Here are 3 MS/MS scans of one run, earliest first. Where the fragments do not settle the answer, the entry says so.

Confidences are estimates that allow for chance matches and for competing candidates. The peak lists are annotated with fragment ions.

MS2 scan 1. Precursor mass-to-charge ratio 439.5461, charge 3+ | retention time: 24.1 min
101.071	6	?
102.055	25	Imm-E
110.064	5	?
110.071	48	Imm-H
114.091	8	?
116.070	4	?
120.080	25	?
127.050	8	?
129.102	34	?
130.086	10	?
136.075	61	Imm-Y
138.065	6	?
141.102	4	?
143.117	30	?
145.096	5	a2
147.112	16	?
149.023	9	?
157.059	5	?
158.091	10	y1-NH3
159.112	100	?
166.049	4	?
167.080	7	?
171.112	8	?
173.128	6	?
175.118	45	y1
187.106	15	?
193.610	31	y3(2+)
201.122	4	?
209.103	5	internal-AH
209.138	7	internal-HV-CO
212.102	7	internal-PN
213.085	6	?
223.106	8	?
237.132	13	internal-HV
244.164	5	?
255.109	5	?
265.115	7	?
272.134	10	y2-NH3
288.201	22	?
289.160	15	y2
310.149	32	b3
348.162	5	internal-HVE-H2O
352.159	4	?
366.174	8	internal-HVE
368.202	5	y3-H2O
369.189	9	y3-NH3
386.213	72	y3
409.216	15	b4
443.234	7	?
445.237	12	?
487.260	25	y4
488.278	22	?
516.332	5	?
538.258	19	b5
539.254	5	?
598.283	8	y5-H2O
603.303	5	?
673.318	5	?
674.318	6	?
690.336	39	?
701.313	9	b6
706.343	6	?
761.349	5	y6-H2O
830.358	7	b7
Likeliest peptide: TAHVEYETPNR
Estimated confidence: high

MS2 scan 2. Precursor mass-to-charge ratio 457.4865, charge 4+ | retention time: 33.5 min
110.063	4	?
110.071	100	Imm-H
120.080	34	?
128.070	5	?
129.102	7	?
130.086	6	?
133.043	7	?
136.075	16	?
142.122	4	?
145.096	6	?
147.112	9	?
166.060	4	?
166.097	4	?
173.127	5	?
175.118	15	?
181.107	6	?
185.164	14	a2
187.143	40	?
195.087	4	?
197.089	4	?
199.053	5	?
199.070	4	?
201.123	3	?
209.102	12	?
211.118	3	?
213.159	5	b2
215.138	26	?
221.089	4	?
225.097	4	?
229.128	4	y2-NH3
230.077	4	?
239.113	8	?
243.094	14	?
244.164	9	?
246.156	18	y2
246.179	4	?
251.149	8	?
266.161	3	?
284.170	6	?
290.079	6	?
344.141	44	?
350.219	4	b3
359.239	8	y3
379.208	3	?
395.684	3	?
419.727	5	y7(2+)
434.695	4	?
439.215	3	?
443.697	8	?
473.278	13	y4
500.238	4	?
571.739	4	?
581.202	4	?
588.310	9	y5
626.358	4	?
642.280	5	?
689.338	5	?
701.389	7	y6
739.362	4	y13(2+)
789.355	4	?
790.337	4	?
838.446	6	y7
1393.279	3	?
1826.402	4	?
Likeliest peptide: VLHTNDTHAHLDNIGR[+14.0157]
Estimated confidence: low

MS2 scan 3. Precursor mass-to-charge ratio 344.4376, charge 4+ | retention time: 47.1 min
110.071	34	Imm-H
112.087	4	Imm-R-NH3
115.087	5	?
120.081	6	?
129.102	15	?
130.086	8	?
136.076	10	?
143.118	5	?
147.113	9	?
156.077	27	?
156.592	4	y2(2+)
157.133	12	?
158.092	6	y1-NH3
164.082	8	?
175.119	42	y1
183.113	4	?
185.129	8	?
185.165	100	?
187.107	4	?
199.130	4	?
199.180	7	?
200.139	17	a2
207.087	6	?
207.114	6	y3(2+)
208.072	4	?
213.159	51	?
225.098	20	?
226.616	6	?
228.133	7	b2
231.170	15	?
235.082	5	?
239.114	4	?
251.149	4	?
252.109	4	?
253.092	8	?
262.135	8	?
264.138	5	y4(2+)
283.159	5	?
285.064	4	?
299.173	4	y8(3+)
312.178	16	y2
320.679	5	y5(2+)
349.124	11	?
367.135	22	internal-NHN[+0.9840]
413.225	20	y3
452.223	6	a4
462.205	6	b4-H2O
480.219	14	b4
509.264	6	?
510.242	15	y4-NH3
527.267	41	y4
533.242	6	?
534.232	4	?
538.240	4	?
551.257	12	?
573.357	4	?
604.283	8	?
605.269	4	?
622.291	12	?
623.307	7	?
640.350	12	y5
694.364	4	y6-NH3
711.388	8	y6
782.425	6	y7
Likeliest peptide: INHN[+0.9840]IAALNTHR
Estimated confidence: medium
Other possibilities: IN[+0.9840]HNIAALNTHR (very low); INHNIAALNTHR as its M+1 isotope (very low)
A deamidated peptide is hard to tell from a heavier isotope of the unmodified one.

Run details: Protease: trypsin. Instrument: Q Exactive, HCD.